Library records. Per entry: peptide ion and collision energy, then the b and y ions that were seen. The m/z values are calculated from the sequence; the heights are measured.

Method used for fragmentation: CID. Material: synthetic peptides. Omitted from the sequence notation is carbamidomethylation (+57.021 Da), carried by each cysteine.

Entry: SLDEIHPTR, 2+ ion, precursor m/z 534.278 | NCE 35
175.119	3	y1
201.123	7	b2
255.643	3	y4++
276.167	2	y2
312.185	4	y5++
316.150	9	b3
348.172	1	b6++
373.219	100	y3
376.706	6	y6++
396.698	1	b7++
434.220	57	y7++
445.193	23	b4
447.222	1	b8++
490.762	6	y8++
510.278	94	y4
558.277	9	b5
623.362	28	y5
695.336	67	b6
752.405	13	y6
792.389	2	b7
867.432	35	y7
893.436	3	b8
980.516	1	y8

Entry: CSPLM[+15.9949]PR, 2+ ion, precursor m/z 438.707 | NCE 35
175.119	6	y1
248.070	32	b2
266.649	1	y4++
272.172	17	y2
315.176	25	y5++
345.123	1	b3
358.692	4	y6++
419.207	5	y3
458.207	1	b4
532.291	3	y4
605.242	15	b5
629.344	100	y5
702.295	3	b6
716.376	1	y6

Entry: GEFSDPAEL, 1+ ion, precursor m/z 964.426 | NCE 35
332.182	1	y3
334.140	1	b3
421.172	1	b4
429.234	44	y4
536.199	2	b5
544.261	5	y5
631.293	5	y6
633.251	1	b6
704.289	22	b7
778.362	8	y7
833.331	100	b8

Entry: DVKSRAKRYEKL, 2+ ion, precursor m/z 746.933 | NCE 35
260.197	2	y2
343.198	1	b3
389.239	1	y3
393.235	1	b7++
430.230	1	b4
471.286	2	b8++
532.322	1	y8++
552.817	3	b9++
575.838	8	y9++
586.331	1	b5
617.339	21	b10++
639.886	10	y10++
657.368	4	b6
681.386	64	b11++
689.420	100	y11++
708.404	8	y5
785.463	2	b7
836.499	1	y6
907.536	7	y7
941.564	1	b8
1063.637	1	y8
1104.627	1	b9
1150.669	1	y9

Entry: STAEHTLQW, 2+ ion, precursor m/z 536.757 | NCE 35
189.087	5	b2
205.097	37	y1
260.124	11	b3
314.140	1	b6++
333.156	12	y2
389.167	2	b4
407.198	1	y6++
434.712	14	b8++
442.717	6	y7++
446.240	2	y3
493.241	4	y8++
526.226	3	b5
547.287	3	y4
627.273	3	b6
684.346	2	y5
740.357	25	b7
813.389	2	y6
868.416	100	b8
884.426	7	y7
985.474	1	y8

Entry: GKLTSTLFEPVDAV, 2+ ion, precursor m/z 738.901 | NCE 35
299.208	1	b3
304.150	4	y3
351.213	1	b7++
400.255	4	b4
403.219	1	y4
487.287	2	b5
489.269	1	b9++
500.271	73	y5
537.795	1	b10++
587.329	1	b11++
588.335	9	b6
629.314	25	y6
644.843	14	b12++
680.361	42	b13++
701.419	20	b7
710.390	1	y13++
776.383	14	y7
848.488	42	b8
889.467	8	y8
977.530	100	b9
990.514	4	y9
1074.583	1	b10
1077.546	5	y10
1173.651	23	b11
1178.594	2	y11
1288.678	9	b12
1291.678	3	y12
1359.715	1	b13

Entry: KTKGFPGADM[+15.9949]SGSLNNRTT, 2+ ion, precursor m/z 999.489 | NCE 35
358.245	6	b3
377.214	2	y3
415.266	2	b4
451.740	1	b9++
475.239	1	y9++
491.257	4	y4
525.258	1	b10++
562.335	30	b5
568.774	1	b11++
597.285	1	b12++
605.300	6	y5
606.270	2	y11++
659.388	3	b6
670.299	1	y13++
697.343	1	b14++
716.409	1	b7
718.384	10	y6
718.825	10	y14++
754.364	1	b15++
787.446	7	b8
792.360	3	y15++
805.416	6	y7
811.386	1	b16++
820.870	1	y16++
862.438	10	y8
884.918	25	y17++
889.436	11	b17++
902.473	69	b9
935.442	100	y18++
939.960	17	b18++
949.470	17	y9
1049.508	3	b10
1096.505	62	y10
1136.541	2	b11
1193.562	3	b12
1211.532	6	y11
1280.594	1	b13
1282.569	3	y12
1339.591	6	y13
1393.678	2	b14
1436.643	71	y14
1507.721	2	b15
1583.712	5	y15
1621.764	1	b16
1640.733	17	y16
1768.828	1	y17
1777.865	1	b17

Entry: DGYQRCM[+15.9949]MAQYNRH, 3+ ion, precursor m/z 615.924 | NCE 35
173.056	1	b2
295.146	4	y4++
312.178	3	y2
336.119	3	b3
359.175	2	y5++
394.694	9	y6++
426.221	45	y3
460.214	8	y7++
464.176	16	b7++
464.178	16	b4
529.696	17	b8++
533.732	18	y8++
565.215	17	b9++
589.284	100	y4
620.279	3	b5
629.244	6	b10++
691.797	21	y10++
710.776	4	b11++
717.343	52	y5
755.827	37	y11++
767.797	3	b12++
780.309	6	b6
788.380	29	y6
837.358	11	y12++
845.848	38	b13++
865.869	2	y13++
919.420	7	y7
927.345	5	b7
1058.385	5	b8
1066.456	2	y8
1129.422	4	b9
1257.481	1	b10
1420.544	1	b11

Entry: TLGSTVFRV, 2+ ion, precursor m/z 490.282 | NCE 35
215.139	30	b2
272.160	4	b3
274.187	5	y2
311.190	1	y5++
359.193	5	b4
383.216	1	y7++
421.256	19	y3
431.743	30	b8++
439.758	2	y8++
460.240	4	b5
520.324	11	y4
559.309	6	b6
621.372	11	y5
706.377	1	b7
708.404	5	y6
765.425	100	y7
862.478	2	b8
878.509	1	y8

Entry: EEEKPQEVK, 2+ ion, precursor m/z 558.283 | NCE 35
246.181	53	y2
258.619	9	b4++
259.092	9	b2
300.671	9	y5++
364.719	6	y6++
375.224	12	y3
388.135	9	b3
429.240	53	y7++
435.696	57	b7++
516.230	8	b4
600.335	100	y5
613.283	38	b5
728.430	43	y6
741.341	8	b6
857.473	31	y7
870.384	35	b7
969.452	42	b8
986.515	15	y8

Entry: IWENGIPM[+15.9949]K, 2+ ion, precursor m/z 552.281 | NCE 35
281.157	1	y5++
294.148	1	y2
300.171	34	b2
338.178	1	y6++
391.201	100	y3
429.213	10	b3
495.739	15	y8++
504.285	6	y4
543.256	46	b4
561.307	8	y5
600.278	5	b5
675.349	23	y6
713.362	51	b6
804.392	87	y7
810.414	1	b7
957.450	5	b8
990.471	6	y8

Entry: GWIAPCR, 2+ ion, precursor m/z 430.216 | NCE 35
175.119	6	y1
244.108	69	b2
252.123	1	y4++
308.665	5	y5++
335.150	1	y2
357.192	100	b3
401.705	5	y6++
503.239	96	y4
525.282	1	b5
616.324	69	y5
685.313	1	b6
802.403	1	y6

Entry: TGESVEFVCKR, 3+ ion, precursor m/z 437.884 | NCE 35
159.076	18	b2
175.119	1	y1
232.126	1	y3++
281.660	1	y4++
288.119	11	b3
303.214	1	y2
355.194	19	y5++
375.151	3	b4
419.716	20	y6++
463.245	3	y3
469.250	18	y7++
474.219	1	b5
512.766	72	y8++
562.313	2	y4
569.266	1	b10++
577.287	100	y9++
603.262	1	b6
605.798	65	y10++
709.381	2	y5
750.330	1	b7
838.424	1	y6